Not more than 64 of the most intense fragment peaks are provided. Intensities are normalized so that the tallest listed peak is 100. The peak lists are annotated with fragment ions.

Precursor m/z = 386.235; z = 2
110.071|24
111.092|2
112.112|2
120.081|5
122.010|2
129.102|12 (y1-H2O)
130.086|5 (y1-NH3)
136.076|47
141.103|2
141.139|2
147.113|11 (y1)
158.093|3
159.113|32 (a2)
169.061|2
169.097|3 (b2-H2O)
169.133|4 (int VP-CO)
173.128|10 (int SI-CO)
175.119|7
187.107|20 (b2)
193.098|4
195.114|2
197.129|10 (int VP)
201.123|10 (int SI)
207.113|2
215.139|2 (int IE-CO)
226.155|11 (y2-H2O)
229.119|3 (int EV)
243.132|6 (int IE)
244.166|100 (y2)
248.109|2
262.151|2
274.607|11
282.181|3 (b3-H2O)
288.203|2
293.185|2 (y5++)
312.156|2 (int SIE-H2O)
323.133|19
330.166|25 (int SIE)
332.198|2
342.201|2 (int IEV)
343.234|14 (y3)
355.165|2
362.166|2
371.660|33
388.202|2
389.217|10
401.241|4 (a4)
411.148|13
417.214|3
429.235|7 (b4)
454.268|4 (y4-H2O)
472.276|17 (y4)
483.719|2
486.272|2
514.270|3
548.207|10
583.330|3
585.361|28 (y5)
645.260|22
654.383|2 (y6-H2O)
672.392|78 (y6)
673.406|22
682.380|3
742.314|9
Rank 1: VSIEVPK
Assignment confidence: high
Mods: none | Elemental formula: C35H62N8O11 | Calculated monoisotopic mass: 770.4538 Da | Explained intensity: 60% | Backbone bonds with an ion: 6 of 6 | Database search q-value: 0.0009 | Protein: Titin (Ttn, A0A8I5ZUN3) | Protein's organism: Rattus norvegicus | Measured neutral mass: 770.455 Da

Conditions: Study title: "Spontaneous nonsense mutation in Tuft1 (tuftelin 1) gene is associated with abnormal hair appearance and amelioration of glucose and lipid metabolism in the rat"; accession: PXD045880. Sample species: Rattus norvegicus. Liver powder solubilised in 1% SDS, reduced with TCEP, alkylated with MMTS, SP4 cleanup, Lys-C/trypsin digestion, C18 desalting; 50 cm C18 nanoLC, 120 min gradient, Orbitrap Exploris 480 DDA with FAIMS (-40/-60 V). Recorded for this sample: strain: BXH6 recombinant inbred; material: liver; genotype: Tuft1 nonsense mutant. Cleavage enzyme: trypsin. Acquired on Orbitrap Exploris 480 with HCD.